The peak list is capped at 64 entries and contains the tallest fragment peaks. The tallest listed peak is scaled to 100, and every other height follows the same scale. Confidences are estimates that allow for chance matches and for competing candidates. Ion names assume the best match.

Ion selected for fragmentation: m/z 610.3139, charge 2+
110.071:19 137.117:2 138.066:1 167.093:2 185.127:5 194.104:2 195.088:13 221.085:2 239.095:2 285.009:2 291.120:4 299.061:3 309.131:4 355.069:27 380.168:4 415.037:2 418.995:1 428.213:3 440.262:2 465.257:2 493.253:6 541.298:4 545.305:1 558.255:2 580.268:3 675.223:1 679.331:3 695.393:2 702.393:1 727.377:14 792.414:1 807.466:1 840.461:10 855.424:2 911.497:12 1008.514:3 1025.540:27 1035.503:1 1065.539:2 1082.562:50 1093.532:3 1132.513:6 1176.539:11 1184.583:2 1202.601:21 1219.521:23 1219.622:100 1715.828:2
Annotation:
mz,ion
185.127,y1
428.213,y3
541.298,y4
727.377,y5
840.461,y6
911.497,y7
1025.540,y8
1082.562,y9
195.088,b2
309.131,b3
380.168,b4
493.253,b5
679.331,b6
792.414,b7
1035.503,b9
1008.514,y8-17
1065.539,y9-17
291.120,b3-18
167.093,a2
465.257,a5
1219.622,precursor
110.071,imm(H)
Candidates:
#1 HGNALWLNER[Label:13C(6)15N(4)] | 99%
Modifications: a heavy SILAC label on R10
Chemical formula: C47[13C]6H80N14[15N]4O15
Theoretical neutral mass: 1218.6133 Da
Intensity explained: 70%
Cleavages seen: 8 of 9
From protein: Propionyl-CoA carboxylase alpha chain, mitochondrial (PCCA, P05165)
Residues: 279-288
Order taken from the database: N8-E9

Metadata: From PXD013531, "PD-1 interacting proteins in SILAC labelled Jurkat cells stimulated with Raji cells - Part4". Derived from Homo sapiens. Experimental condition: strain: Jurkat T cells with heavy-labelled Raji B cells; material: PD-1-OST affinity-purified complexes from cell lysate; extract: Strep-Tactin affinity purification. Digested with trypsin. These spectra were measured on Orbitrap Fusion Lumos. The peak lists were processed by MaxQuant, which moves fragments of known charge to their 1+ m/z.